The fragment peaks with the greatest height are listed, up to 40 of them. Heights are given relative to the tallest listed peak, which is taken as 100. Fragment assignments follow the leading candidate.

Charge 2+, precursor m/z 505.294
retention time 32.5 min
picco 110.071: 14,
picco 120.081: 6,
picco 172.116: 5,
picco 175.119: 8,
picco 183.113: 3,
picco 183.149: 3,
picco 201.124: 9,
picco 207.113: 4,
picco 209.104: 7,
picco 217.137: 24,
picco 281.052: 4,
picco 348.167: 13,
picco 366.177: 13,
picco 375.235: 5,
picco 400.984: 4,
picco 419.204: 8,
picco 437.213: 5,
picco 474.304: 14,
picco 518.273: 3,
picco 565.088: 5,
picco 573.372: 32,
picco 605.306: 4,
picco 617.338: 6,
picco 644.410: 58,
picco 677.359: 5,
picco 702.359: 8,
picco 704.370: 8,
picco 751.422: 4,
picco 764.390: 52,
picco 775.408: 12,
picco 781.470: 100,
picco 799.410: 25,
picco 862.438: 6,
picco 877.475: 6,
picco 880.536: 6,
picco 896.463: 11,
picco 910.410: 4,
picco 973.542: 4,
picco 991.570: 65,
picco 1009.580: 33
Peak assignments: 175.119 -> y1 +R; 375.235 -> y3 +TV; 474.304 -> y4 +V; 573.372 -> y5 +V; 644.410 -> y6 +A; 781.470 -> y7 +H; 880.536 -> y8 +V; 366.177 -> b3 +EVH; 437.213 -> b4 +A; 348.167 -> b3-H2O; 419.204 -> b4-H2O; 518.273 -> b5-H2O; 617.338 -> b6-H2O; 201.124 -> a2; 1009.580 -> precursor; 209.104 -> internal-HA; 110.071 -> Imm-H
First choice: EVHAVVTVR, probability 99%
PTMs: none | Monoisotopic mass: 1008.5716 Da | Intensity explained: 55% | Cleavages seen: 7 of 8 | Protein: AP-2 complex subunit sigma (AP2S1, P53680) | Location: 34-42 | Neutral mass: 1008.573 Da | Residues the ladder does not order: T7-V8

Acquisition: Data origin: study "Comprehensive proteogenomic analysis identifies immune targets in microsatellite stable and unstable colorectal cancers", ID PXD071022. Sample: Homo sapiens. Experimental condition: material: primary tumor tissue (colon); clinical group: colorectal adenocarcinoma; extract: HLA class I peptides (W6/32 immunoprecipitation). Prep note: protease digestion skipped. The instrument in this experiment was Orbitrap Ascend.